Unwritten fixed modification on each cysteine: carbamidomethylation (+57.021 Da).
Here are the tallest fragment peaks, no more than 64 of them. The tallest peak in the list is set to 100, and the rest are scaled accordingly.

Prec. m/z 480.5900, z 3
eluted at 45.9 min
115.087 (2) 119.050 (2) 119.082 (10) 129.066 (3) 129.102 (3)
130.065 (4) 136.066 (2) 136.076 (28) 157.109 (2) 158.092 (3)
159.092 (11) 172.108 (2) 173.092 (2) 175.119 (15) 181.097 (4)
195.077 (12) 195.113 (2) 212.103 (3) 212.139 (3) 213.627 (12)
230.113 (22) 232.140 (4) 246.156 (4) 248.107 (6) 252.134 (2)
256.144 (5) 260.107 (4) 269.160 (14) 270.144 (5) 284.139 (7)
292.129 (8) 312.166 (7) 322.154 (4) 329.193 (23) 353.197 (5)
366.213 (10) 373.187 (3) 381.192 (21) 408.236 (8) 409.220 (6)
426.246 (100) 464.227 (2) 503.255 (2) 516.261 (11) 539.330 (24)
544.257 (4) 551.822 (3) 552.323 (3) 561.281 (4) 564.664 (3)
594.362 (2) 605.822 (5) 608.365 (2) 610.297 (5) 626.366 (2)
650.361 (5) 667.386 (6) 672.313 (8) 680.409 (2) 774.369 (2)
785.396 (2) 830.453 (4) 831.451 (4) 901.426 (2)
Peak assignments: immonium Y (136.076), y1-H2O (157.109), y1-NH3 (158.092), immonium W (159.092), y1 (175.119), int. PP (195.113), b2-H2O (212.103), y4^2 (213.627), b2 (230.113), y2 (232.140), int. PPG (252.134), int. PW-CO (256.144), int. PW (284.139), int. YQ (292.129), y3-NH3 (312.166), y3 (329.193), int. PPW (381.192), y4-H2O (408.236), y4-NH3 (409.220), y4 (426.246), y5 (539.330), int. PPWY (544.257), y10^2 (605.822), b5 (610.297), y6-NH3 (650.361), y6 (667.386), int. PPWYQ (672.313), int. PPWYQL (785.396), y7 (830.453), y7+i (831.451), b7 (901.426)
Hits: {"TQPPWYQLPPGR": "90%"}
Mods: none
Calculated monoisotopic mass: 1438.7357 Da
Intensity explained: 72%
Source protein: Leukocyte receptor cluster member 1 (LENG1, Q96BZ8)
Position in protein: 126-137
Species: Homo sapiens
Neutral mass: 1438.748 Da

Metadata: The sample is from Homo sapiens. The method of fragmentation was HCD.